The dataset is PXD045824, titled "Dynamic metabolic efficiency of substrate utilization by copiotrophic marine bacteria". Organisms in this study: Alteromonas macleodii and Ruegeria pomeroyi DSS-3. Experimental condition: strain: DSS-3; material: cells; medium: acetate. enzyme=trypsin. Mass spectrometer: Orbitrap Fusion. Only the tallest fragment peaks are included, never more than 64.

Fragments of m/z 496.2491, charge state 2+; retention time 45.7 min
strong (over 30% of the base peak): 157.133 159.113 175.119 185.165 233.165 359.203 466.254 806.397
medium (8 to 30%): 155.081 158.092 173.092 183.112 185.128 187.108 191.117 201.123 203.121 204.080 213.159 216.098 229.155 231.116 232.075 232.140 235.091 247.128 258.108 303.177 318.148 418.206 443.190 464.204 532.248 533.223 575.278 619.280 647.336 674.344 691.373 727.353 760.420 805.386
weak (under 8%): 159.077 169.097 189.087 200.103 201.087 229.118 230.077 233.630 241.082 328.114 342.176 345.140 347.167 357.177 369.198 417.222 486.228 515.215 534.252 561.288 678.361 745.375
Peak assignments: 158.092 is y1-NH3, 159.113 is a2, 169.097 is b2-H2O, 175.119 is y1, 187.108 is b2, 318.148 is b3, 342.176 is y3-NH3, 359.203 is y3, 575.278 is y5, 674.344 is y6, 805.386 is y7
Rank 1: SVMVTDPSR - very high, 99%
PTMs: none
Mass error: +3.2 ppm
Bond coverage: 5 of 8
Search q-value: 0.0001
Source protein: Sulfoacetaldehyde acetyltransferase (SPOA0309, Q5LKS2)
Location: 130-138